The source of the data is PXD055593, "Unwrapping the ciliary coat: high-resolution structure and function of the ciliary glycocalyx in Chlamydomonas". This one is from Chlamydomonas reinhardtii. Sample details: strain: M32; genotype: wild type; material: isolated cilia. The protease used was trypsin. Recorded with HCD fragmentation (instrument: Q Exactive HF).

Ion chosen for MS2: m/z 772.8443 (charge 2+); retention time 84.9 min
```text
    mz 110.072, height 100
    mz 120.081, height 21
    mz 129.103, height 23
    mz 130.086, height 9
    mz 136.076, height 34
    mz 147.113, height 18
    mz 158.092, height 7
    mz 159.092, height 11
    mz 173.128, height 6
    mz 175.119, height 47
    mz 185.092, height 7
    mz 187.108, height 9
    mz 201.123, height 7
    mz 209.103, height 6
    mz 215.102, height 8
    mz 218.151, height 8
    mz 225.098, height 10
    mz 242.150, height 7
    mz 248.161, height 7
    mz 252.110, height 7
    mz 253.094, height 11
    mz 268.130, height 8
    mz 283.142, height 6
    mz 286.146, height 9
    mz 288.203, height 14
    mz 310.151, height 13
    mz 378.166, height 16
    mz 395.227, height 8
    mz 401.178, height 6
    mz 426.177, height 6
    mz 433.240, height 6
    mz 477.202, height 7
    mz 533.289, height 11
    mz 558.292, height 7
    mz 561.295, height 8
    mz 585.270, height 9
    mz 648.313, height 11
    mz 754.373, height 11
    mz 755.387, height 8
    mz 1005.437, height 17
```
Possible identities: {"VTSDHGNADDMVQR": "very likely, 85%"}
Modified residues: none; Elemental formula: C60H97N21O25S; Precursor mass error: +3.6 ppm; Cleavages seen: 5 of 13; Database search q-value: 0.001
Labelled peaks:
```text
    mz 110.072, height 100, annotation immonium H
    mz 120.081, height 21, annotation n/a
    mz 129.103, height 23, annotation n/a
    mz 130.086, height 9, annotation n/a
    mz 136.076, height 34, annotation n/a
    mz 147.113, height 18, annotation n/a
    mz 158.092, height 7, annotation y1-NH3
    mz 159.092, height 11, annotation n/a
    mz 173.128, height 6, annotation a2
    mz 175.119, height 47, annotation y1
    mz 185.092, height 7, annotation n/a
    mz 187.108, height 9, annotation n/a
    mz 201.123, height 7, annotation b2
    mz 209.103, height 6, annotation n/a
    mz 215.102, height 8, annotation n/a
    mz 218.151, height 8, annotation n/a
    mz 225.098, height 10, annotation n/a
    mz 242.150, height 7, annotation n/a
    mz 248.161, height 7, annotation n/a
    mz 252.110, height 7, annotation n/a
    mz 253.094, height 11, annotation n/a
    mz 268.130, height 8, annotation n/a
    mz 283.142, height 6, annotation n/a
    mz 286.146, height 9, annotation n/a
    mz 288.203, height 14, annotation n/a
    mz 310.151, height 13, annotation n/a
    mz 378.166, height 16, annotation n/a
    mz 395.227, height 8, annotation n/a
    mz 401.178, height 6, annotation n/a
    mz 426.177, height 6, annotation n/a
    mz 433.240, height 6, annotation n/a
    mz 477.202, height 7, annotation n/a
    mz 533.289, height 11, annotation y4
    mz 558.292, height 7, annotation n/a
    mz 561.295, height 8, annotation n/a
    mz 585.270, height 9, annotation n/a
    mz 648.313, height 11, annotation y5
    mz 754.373, height 11, annotation n/a
    mz 755.387, height 8, annotation n/a
    mz 1005.437, height 17, annotation y9
```